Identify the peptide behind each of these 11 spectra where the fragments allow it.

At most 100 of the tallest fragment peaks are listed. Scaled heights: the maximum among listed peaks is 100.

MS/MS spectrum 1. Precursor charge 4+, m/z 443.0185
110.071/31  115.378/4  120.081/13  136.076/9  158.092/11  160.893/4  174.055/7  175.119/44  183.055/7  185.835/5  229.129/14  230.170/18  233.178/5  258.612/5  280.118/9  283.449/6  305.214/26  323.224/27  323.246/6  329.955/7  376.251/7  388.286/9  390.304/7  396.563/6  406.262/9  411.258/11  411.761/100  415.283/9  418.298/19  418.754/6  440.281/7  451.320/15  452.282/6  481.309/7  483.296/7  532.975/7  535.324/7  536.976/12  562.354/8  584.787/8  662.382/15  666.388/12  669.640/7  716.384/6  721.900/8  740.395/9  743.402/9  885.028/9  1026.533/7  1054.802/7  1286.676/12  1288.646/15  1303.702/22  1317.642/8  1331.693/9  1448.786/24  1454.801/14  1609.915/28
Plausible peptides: none found

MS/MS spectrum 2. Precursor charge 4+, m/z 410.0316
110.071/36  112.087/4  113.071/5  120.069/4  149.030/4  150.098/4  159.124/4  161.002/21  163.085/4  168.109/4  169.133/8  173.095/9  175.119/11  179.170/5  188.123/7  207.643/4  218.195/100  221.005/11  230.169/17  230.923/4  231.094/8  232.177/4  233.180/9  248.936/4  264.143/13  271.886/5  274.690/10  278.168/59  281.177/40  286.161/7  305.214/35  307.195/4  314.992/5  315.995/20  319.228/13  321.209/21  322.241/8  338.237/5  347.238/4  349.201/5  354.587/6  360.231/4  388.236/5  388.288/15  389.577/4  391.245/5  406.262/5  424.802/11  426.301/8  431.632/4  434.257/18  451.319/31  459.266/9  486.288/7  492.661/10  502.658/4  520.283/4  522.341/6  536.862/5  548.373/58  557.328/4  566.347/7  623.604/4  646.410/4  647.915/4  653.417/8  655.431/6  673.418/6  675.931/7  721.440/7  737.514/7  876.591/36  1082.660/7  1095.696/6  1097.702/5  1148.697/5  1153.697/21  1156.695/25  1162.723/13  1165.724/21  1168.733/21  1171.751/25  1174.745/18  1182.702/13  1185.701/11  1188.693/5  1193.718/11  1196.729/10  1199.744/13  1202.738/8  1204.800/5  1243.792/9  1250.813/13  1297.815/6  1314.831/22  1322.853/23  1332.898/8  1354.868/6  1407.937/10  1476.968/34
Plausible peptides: no confident match

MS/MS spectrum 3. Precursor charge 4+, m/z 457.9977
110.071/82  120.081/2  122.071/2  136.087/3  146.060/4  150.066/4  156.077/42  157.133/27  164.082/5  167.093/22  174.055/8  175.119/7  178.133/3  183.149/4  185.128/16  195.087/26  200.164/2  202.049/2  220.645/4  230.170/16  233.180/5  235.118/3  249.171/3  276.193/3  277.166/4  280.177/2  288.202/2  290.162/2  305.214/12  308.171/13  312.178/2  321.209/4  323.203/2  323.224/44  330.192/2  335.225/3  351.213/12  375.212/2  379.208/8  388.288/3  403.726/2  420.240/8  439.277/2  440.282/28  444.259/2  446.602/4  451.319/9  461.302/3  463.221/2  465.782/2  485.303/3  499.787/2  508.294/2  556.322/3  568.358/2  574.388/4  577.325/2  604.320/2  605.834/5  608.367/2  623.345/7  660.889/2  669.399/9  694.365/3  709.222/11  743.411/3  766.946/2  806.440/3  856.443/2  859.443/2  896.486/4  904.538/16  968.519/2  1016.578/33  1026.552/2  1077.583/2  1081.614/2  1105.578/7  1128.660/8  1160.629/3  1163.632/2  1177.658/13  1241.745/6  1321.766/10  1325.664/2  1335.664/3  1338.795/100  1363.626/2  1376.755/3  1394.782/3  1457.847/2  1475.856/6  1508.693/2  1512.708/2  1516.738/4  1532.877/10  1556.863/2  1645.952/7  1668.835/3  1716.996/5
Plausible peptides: unassigned

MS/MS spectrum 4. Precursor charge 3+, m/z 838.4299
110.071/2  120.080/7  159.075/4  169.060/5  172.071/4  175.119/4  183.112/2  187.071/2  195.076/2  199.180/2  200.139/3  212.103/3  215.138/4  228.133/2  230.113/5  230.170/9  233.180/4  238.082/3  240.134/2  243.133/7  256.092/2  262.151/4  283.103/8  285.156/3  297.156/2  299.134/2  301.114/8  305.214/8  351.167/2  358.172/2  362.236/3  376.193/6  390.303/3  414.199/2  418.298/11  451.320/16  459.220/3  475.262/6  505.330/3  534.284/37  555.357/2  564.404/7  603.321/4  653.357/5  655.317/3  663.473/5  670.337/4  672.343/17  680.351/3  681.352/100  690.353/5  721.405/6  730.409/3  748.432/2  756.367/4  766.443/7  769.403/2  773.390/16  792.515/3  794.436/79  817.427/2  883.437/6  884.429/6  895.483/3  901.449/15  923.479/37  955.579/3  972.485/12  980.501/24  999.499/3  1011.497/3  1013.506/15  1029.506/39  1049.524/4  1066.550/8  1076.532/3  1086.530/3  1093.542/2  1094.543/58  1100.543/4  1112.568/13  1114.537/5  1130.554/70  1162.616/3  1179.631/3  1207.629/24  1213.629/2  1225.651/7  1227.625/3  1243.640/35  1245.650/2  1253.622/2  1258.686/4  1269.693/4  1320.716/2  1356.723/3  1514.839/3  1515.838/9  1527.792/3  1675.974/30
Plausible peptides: none found

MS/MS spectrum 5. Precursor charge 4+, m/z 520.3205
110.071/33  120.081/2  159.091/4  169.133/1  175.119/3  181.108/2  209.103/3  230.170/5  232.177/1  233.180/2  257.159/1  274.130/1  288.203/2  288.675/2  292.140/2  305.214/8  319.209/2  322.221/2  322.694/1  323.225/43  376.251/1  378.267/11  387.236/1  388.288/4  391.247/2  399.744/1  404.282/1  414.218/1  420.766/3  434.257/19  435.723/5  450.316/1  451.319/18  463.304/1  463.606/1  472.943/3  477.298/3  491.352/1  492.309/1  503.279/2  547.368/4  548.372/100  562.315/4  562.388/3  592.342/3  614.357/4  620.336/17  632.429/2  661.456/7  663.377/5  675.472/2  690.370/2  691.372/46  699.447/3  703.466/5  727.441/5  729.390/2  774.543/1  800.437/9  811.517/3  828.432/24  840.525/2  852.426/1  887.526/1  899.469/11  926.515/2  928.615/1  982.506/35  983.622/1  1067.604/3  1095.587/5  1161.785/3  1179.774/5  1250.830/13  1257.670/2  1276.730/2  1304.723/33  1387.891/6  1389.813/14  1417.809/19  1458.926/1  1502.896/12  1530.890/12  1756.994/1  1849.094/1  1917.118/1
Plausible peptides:
* [+304.2071]-VRQRLC[+45.9877]TPLLPK[+304.2071] - 55%
What each peak is: cleaved tag = 305.214; b1 = 404.282; y1 = 451.319; y2 = 548.372; y3 = 661.456; y4 = 774.543; a8 = 1276.730; b8 = 1304.723; a9 = 1389.813; b9 = 1417.809; a10 = 1502.896; b10 = 1530.890

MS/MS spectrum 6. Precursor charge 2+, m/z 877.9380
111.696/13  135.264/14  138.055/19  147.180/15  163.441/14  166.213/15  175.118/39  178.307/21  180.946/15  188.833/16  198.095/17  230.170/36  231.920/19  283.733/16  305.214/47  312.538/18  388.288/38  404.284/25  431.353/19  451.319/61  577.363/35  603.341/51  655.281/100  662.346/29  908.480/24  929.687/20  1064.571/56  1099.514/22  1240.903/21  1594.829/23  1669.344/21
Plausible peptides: no peptide assigned

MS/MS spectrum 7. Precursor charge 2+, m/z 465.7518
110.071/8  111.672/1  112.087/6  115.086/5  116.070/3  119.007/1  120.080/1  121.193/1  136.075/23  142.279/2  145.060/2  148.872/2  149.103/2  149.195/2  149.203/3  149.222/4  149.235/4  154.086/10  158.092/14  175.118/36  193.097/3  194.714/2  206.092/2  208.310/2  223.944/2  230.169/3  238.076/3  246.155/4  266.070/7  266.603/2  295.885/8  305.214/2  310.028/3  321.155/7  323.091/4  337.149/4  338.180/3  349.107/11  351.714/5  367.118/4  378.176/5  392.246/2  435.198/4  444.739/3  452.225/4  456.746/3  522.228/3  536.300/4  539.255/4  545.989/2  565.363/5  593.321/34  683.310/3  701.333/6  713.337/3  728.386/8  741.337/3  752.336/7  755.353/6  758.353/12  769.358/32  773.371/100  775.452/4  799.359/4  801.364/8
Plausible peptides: no reliable match

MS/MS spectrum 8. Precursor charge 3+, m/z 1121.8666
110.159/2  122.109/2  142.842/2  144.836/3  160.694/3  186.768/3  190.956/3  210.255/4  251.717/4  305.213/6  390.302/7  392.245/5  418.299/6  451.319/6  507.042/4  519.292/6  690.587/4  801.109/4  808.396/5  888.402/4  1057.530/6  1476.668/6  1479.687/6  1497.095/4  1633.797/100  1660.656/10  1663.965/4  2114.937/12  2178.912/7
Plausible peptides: unassigned

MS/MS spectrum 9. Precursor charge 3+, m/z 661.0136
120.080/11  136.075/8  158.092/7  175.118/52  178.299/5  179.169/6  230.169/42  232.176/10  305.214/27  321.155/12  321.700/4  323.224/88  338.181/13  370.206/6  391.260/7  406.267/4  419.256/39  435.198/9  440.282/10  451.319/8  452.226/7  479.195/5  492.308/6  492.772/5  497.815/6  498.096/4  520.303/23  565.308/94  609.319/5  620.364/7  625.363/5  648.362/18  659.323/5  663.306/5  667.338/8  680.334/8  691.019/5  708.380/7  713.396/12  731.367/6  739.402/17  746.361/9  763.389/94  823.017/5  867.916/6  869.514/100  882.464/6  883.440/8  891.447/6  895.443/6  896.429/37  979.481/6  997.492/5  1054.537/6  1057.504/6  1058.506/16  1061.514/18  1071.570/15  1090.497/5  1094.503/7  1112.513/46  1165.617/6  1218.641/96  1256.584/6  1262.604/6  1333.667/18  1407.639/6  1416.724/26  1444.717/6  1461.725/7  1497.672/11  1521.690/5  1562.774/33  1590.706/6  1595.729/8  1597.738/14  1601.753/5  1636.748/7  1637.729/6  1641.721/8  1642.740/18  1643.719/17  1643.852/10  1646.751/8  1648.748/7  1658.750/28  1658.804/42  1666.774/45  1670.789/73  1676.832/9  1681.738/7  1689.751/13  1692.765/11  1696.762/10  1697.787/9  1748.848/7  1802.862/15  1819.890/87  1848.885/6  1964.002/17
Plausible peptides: no reliable match

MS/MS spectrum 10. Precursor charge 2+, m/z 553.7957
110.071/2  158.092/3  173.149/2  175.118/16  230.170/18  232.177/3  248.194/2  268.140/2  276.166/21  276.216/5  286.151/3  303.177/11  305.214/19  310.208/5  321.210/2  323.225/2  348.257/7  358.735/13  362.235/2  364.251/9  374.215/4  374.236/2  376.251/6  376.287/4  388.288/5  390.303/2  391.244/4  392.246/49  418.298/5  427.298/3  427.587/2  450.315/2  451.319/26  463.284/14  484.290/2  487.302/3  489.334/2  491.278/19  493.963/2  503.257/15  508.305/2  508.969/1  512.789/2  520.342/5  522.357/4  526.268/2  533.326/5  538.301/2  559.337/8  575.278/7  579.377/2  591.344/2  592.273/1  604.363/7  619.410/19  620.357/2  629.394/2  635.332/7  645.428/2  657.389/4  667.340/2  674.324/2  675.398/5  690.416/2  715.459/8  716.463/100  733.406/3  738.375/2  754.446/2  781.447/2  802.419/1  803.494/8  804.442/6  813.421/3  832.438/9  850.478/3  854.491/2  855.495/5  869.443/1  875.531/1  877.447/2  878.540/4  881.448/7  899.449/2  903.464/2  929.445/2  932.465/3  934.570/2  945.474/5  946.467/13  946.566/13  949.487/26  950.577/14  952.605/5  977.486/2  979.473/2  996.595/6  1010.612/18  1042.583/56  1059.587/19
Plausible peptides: none found

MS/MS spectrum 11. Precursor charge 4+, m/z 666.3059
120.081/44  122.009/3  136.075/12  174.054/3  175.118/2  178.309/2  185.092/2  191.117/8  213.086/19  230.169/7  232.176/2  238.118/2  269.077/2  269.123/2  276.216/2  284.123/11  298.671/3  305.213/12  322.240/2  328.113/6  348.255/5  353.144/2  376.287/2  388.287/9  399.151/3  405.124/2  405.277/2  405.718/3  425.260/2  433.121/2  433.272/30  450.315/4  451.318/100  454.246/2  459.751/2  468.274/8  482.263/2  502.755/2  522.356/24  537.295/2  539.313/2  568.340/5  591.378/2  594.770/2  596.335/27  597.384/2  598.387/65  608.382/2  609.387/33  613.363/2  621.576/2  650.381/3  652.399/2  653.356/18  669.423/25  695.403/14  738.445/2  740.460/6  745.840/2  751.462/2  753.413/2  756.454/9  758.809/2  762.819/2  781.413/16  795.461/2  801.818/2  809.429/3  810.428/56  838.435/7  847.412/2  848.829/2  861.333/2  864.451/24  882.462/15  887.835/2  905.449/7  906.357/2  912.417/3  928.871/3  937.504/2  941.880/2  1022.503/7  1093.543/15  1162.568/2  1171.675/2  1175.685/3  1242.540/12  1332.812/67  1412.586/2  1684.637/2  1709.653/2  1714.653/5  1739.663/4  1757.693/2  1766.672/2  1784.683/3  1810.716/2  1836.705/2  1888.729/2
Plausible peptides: not identified

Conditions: Organism of origin: Mus musculus. Protease: trypsin. Mass spectrometer: Orbitrap Fusion Lumos.